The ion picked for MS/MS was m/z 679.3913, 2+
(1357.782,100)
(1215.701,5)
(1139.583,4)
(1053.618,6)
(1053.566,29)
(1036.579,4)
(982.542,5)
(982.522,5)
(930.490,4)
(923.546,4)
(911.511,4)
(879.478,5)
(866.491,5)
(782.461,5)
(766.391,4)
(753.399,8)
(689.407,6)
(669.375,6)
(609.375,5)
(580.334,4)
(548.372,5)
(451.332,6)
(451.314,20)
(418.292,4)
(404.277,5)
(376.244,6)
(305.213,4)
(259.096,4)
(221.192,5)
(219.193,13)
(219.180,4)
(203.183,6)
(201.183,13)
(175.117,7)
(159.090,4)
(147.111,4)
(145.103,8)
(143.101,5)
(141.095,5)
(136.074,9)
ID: (+304.21)-AAELAYFLR - 90%
Modified residues: an iTRAQ 8-plex tag on the N-terminus
Molecular formula: C57[13C]7H100N15[15N]O16
Mass error: -2.1 ppm
Intensity explained: 43%
Bonds covered: 5 of 8
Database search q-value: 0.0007
Order taken from the database: A5-L8
Fragment ions:
ion	m/z
y1	175.117
y5	669.375
y6	782.461
y7	911.511
y8	982.542
b1	376.244
b4	689.407
prec	1357.782
immonium Y	136.074
whole tag	305.213

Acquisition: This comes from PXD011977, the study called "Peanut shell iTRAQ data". Organism(s): Arachis hypogaea. Recorded for this sample: run type: fraction series; material: shell; extract: high-pH reversed-phase peptide fraction; itraq channels: mixed treatment conditions. Digestion: trypsin. The peptides were measured on TripleTOF 5600.